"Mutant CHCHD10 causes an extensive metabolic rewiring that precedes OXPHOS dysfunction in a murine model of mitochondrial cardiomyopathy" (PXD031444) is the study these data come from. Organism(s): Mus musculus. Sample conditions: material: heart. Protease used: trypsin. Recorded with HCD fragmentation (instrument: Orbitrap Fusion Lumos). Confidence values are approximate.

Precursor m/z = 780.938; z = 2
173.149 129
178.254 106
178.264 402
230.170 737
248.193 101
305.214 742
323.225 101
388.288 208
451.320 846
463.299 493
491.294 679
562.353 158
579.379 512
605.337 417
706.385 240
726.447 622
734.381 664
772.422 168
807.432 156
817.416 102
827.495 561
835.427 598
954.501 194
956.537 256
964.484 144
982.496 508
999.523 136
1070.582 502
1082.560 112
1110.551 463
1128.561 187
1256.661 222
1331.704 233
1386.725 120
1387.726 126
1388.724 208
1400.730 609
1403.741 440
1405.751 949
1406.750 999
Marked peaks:
451.320  y_1 +K[TMTpro]
579.379  y_2 +Q
726.447  y_3 +F
827.495  y_4 +T
956.537  y_5 +E
1070.582  y_6 +N
491.294  b_1 +[TMTpro]-W
605.337  b_2 +N
734.381  b_3 +E
835.427  b_4 +T
982.496  b_5 +F
1110.551  b_6 +Q
562.353  y_2-NH3
817.416  b_4-H2O
964.484  b_5-H2O
463.299  a_1
706.385  a_3
807.432  a_4
954.501  a_5
1082.560  a_6
772.422  parent-NH3^2
305.214  cleaved tag
Sequence: [TMTpro]-WNETFQK[TMTpro] (prob. 99%)
PTMs: a TMTpro tag on the N-terminus and a TMTpro tag on K7
Bond coverage: 6 of 6
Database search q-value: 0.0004
From protein: Epimerase family protein SDR39U1 (Sdr39u1, Q5M8N4)
Precursor neutral mass: 1559.861 Da
Residues the ladder does not order: none